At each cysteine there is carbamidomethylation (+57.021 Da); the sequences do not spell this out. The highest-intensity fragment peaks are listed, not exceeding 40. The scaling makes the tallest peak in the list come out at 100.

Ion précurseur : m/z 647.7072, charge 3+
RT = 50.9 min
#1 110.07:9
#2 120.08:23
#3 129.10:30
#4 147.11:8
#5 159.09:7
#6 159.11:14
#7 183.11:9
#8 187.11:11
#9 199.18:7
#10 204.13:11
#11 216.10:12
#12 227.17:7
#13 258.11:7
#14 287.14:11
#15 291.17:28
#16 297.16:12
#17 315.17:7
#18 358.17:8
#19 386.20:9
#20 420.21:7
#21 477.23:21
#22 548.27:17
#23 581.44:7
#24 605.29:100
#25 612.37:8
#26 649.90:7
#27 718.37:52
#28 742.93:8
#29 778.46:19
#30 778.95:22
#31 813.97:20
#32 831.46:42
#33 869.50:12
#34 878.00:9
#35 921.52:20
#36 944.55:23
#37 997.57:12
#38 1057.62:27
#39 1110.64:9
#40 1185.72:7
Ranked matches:
1. VYRATHRLLLLGAGESGK - 0.99
PTMs: none; Elemental formula: C86H145N27O24; Precursor error: +2.2 ppm; Source protein: Guanine nucleotide-binding protein G(s) subunit alpha isoforms short (GNAS, P63092); Residues: 36-53; Measured neutral mass: 1940.100 Da; Order taken from the database: Y2-R7
Assignments: 147.11: y(1) +K; 204.13: y(2) +G; 291.17: y(3) +S; 420.21: y(4) +E; 477.23: y(5) +G; 548.27: y(6) +A; 605.29: y(7) +G; 718.37: y(8) +L; 831.46: y(9) +L; 944.55: y(10) +L; 1057.62: y(11) +L; 921.52: y(17)(2+); 997.57: b(8); 1110.64: b(9) +L; 612.37: b(10)(2+) +L; 129.10: y(1)-H2O; 187.11: y(2)-NH3; 199.18: internal LL-CO; 227.17: internal LL; 258.11: internal AGE; 110.07: imm(H)

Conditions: The sample material stems from Homo sapiens. The data were collected using HCD fragmentation.